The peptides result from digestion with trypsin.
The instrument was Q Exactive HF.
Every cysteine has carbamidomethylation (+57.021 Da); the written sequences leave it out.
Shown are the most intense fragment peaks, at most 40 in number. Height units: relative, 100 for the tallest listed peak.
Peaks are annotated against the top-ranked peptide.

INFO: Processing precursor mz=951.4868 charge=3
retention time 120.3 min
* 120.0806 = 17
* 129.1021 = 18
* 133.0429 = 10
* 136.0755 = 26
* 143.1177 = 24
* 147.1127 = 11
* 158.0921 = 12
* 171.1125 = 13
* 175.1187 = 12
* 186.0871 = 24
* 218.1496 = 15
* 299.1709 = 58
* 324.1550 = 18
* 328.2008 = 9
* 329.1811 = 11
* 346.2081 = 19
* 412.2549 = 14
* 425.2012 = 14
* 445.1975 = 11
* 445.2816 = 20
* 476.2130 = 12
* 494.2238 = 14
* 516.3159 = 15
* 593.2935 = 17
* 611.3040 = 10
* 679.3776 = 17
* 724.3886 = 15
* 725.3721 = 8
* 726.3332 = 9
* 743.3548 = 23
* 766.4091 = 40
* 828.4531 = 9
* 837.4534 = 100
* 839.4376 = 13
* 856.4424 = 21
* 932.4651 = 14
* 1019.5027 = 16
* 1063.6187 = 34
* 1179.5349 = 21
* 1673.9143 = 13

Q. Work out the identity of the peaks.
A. 147.11: y(1); 218.15: y(2); 346.21: y(3); 445.28: y(4); 516.32: y(5); 679.38: y(6); 766.41: y(7); 837.45: y(8); 1063.62: y(10); 1673.91: y(16); 186.09: b(2); 299.17: b(3); 412.25: b(4); 743.35: b(7); 856.44: b(8); 1019.50: b(9); 1179.53: b(10); 129.10: y(1)-H2O; 329.18: y(3)-NH3; 828.45: y(16)-H2O 2+; 726.33: b(7)-NH3; 158.09: a(2); 143.12: internal AV-CO; 171.11: internal AV; 324.16: internal PPE; 425.20: internal PPET; 611.30: internal PPETSV; 133.04: C(cam) immonium; 136.08: Y immonium

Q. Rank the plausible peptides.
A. {"NAILSDEIYCPPETSVLLASYAVQAK": 0.99}

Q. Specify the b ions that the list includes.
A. b2, b3, b4, b7, b8, b9 and b10.

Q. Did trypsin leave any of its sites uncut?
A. Count: 0.

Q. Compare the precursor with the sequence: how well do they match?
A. +2.5 ppm, based on a calculated m/z of 951.4844.

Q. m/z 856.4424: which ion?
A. Ion: b(8). m/z: 856.4424. Corresponds to the first 8 residues (NAILSDEI), charge 1+.